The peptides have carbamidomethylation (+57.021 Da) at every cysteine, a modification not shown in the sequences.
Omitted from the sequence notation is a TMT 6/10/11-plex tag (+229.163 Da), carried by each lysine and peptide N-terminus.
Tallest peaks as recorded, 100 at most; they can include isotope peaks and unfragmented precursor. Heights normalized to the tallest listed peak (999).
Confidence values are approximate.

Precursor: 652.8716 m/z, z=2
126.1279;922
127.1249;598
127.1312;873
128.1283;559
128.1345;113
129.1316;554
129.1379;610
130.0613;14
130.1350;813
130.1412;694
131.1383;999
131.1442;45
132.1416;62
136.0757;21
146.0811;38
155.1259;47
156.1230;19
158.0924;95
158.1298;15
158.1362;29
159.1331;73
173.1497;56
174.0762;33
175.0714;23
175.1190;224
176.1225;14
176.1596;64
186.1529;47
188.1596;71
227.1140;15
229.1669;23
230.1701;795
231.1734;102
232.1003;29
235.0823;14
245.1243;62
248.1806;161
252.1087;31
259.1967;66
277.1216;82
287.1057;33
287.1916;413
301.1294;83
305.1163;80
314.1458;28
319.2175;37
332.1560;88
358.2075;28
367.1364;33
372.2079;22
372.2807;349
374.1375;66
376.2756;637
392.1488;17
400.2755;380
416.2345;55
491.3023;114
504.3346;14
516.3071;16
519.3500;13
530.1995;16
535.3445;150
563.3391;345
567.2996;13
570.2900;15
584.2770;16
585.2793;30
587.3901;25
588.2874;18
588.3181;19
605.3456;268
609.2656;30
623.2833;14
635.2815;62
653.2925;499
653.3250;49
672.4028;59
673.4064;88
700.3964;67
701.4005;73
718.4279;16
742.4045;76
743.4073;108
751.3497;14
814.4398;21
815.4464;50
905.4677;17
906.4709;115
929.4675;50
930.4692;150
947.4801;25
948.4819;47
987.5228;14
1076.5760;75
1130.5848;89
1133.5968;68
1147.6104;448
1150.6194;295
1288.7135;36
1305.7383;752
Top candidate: GIYHNDK
Confidence: 99%
Modifications: only the fixed ones
Formula: C53[13C]8H95N13[15N]2O16
Calculated mass: 1303.7290 Da
Precursor error: -0.3 ppm
Bonds covered: 6 of 6
Precursor neutral mass: 1303.729 Da
Labelled peaks:
126.1279,reporter
127.1249,reporter
127.1312,reporter
128.1283,reporter
128.1345,reporter
129.1316,reporter
129.1379,reporter
130.1350,reporter
130.1412,reporter
131.1383,reporter
131.1442,reporter
132.1416,reporter 13C
136.0757,Y immonium
230.1701,whole tag
231.1734,whole tag 13C
259.1967,a1
287.1916,b1
367.1364,internal HND
372.2807,a2
376.2756,y1
400.2755,b2
491.3023,y2
530.1995,internal YHND
535.3445,a3
563.3391,b3
588.3181,y3-NH3
605.3456,y3
672.4028,a4
700.3964,b4
742.4045,y4
814.4398,b5
905.4677,y5
929.4675,b6

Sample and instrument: Sample details: organism: Eulimnogammarus cyaneus; material: whole body; mixed conditions: heat shock (24.6 °C, 24 h), control 6 °C before and after exposition, pooled reference. Digestion: trypsin. Source instrument: Q Exactive. The software merged each recognised isotope cluster into one peak at charge 1.